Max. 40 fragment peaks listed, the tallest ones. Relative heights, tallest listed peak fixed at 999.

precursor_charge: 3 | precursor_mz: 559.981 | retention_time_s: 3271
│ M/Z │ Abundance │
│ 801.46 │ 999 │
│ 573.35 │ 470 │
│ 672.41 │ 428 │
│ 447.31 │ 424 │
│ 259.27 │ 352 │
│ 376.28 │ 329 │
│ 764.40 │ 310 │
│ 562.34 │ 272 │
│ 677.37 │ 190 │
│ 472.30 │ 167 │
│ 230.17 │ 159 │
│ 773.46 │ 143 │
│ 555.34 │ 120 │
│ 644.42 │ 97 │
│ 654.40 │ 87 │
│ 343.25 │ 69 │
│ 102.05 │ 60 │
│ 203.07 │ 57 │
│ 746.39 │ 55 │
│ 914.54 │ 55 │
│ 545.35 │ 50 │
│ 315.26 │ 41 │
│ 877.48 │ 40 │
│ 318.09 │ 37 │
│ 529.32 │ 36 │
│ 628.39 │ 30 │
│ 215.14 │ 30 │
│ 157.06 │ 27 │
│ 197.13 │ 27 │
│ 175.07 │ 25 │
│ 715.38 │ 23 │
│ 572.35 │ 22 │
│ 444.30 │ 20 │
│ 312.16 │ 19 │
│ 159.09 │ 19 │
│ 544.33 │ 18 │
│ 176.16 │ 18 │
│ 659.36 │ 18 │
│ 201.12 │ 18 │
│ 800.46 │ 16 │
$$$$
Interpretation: (tmt)-IETVEISDDAK(tmt)
ID confidence: 99%
Lower-ranked matches: none
Modified residues: a TMT 6/10/11-plex tag on the N-terminus and a TMT 6/10/11-plex tag on K11
Backbone bonds with an ion: 10 of 10
Protein: DNA-directed RNA polymerase subunit alpha (rpoA, P20429)
Location: 9-19
Observed mass: 1676.921 Da
Interpreted peaks: {"immonium E": 102.05, "internal-SD-CO": 175.07, "internal-TV": 201.12, "internal-SD": 203.07, "intact tag": 230.17, "a1": 315.26, "internal-SDD": 318.09, "b1": 343.25, "y1": 376.28, "a2": 444.30, "y2": 447.31, "b2": 472.30, "y3-H2O": 544.33, "a3": 545.35, "b3-H2O": 555.34, "y3": 562.34, "b3": 573.35, "a4": 644.42, "b4-H2O": 654.40, "y4-H2O": 659.36, "b4": 672.41, "y4": 677.37, "y5-H2O": 746.39, "y5": 764.40, "a5": 773.46, "b5": 801.46, "y6": 877.48, "b6": 914.54}

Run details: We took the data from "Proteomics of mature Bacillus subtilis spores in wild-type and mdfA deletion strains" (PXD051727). Taxon: Bacillus subtilis PY79. Experimental condition: strain: PY79; material: mature spores; extract: high pH reversed-phase peptide fraction; fraction: 1. Peptides were generated by digestion with trypsin. MS instrument: Orbitrap Fusion.